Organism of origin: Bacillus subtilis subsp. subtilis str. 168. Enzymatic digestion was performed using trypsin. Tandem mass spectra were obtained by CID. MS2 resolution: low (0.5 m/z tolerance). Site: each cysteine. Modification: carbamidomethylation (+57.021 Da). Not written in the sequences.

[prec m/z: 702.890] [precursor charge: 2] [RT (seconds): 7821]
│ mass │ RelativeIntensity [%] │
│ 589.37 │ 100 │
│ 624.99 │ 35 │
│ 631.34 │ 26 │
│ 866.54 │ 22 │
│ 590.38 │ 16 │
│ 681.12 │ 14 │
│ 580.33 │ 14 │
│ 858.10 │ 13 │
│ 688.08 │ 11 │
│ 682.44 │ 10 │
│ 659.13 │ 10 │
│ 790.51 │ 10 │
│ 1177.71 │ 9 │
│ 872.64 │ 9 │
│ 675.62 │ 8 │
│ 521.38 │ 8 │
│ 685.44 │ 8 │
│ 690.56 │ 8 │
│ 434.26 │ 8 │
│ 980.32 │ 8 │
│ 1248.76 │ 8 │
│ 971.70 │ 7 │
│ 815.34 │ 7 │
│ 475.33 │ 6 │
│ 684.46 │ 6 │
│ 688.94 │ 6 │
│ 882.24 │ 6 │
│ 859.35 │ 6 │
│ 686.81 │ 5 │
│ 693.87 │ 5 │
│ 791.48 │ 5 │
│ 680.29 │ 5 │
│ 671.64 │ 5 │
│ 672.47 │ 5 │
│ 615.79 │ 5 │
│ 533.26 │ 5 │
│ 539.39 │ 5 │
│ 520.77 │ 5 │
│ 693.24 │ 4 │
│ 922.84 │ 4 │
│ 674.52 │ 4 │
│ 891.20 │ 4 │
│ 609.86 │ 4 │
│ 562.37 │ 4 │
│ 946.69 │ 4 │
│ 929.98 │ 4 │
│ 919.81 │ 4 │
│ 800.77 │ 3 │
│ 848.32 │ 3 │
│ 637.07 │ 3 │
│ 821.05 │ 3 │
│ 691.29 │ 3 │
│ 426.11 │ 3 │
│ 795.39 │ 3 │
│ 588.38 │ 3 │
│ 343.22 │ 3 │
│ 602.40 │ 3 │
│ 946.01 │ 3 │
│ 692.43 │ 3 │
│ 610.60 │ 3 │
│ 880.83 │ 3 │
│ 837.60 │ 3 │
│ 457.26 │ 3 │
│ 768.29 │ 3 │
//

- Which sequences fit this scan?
  [Carbamyl]-IAPTIYLGVDTAK
Conf.: 90%

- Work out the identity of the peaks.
  589.37 [y11 2+]; 624.99 [y12 2+]; 866.54 [y8]; 590.38 [y6]; 1177.71 [y11]; 872.64 [b8]; 521.38 [b5-H2O]; 685.44 [y7-H2O]; 434.26 [y4]; 1248.76 [y12]; 971.70 [b9]; 684.46 [b6-H2O]; 533.26 [y5]; 539.39 [b5]

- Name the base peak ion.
  The peak at m/z 589.37 is the ion y11 2+, which here means the last 11 residues (PTIYLGVDTAK), charge 2+.

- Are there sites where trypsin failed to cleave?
  No site was missed.

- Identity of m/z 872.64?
  That's b8 at m/z 872.64, in other words the first 8 residues (IAPTIYLG), charge 1+.